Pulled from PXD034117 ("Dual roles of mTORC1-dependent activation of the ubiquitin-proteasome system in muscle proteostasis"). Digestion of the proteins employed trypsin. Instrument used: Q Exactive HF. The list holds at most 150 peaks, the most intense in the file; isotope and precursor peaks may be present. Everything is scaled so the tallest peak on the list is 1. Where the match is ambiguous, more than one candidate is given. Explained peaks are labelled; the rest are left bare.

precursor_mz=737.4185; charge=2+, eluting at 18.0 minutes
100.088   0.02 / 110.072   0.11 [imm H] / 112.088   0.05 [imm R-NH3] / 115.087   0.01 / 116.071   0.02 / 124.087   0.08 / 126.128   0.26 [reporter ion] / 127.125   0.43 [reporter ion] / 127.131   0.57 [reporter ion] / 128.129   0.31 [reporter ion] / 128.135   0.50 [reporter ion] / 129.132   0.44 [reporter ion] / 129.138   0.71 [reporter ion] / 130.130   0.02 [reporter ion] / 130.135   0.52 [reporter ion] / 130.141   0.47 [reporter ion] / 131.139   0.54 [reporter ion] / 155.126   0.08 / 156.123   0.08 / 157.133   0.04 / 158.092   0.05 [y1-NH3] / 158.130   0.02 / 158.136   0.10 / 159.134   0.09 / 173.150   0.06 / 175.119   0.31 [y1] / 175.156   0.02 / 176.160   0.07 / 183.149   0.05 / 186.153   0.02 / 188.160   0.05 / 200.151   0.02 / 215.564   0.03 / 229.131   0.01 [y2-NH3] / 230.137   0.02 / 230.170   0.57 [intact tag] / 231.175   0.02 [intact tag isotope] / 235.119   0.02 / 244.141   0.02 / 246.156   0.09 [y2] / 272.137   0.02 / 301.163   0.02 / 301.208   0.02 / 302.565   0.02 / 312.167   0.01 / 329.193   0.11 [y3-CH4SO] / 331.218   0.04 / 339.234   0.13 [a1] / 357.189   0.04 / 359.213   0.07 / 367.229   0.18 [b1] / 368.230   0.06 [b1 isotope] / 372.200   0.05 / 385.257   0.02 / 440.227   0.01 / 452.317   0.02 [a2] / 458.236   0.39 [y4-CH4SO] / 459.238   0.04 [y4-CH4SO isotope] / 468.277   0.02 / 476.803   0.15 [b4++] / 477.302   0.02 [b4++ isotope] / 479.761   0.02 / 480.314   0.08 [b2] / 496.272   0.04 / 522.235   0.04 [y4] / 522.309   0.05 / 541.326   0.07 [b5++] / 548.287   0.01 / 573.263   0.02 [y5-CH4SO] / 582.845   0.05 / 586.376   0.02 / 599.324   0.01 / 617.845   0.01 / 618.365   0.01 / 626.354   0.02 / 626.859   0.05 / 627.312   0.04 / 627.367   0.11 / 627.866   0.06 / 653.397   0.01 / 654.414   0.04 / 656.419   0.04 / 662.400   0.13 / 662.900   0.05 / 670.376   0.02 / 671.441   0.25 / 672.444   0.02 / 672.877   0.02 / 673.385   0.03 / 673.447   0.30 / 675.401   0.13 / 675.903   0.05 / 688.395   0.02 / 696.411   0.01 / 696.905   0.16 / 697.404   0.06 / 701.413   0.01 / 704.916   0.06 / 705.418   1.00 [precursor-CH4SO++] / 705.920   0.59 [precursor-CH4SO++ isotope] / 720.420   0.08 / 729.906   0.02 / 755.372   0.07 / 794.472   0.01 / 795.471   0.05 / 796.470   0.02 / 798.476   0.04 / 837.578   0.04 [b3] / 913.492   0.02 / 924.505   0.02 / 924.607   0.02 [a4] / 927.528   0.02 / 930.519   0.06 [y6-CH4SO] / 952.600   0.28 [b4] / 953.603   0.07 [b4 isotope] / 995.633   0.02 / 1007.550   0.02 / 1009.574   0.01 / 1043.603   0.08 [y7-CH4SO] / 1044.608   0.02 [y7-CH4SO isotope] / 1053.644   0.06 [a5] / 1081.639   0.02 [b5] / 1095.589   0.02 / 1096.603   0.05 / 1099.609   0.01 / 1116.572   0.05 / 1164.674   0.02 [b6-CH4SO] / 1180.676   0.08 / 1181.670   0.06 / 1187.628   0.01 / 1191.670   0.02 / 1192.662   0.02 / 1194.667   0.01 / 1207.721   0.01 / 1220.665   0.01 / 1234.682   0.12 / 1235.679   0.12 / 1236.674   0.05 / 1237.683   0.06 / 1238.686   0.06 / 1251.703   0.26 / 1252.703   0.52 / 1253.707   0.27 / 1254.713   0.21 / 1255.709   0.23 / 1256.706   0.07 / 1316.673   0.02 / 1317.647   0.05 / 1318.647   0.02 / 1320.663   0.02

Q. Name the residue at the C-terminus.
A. Arginine [R].

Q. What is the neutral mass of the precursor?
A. 1472.822 Da, found by subtracting 1.00728 from the m/z and multiplying the difference by 2.

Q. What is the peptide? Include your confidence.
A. (tmt)-HLK(tmt)DEM(ox)AR
Assignment confidence: confident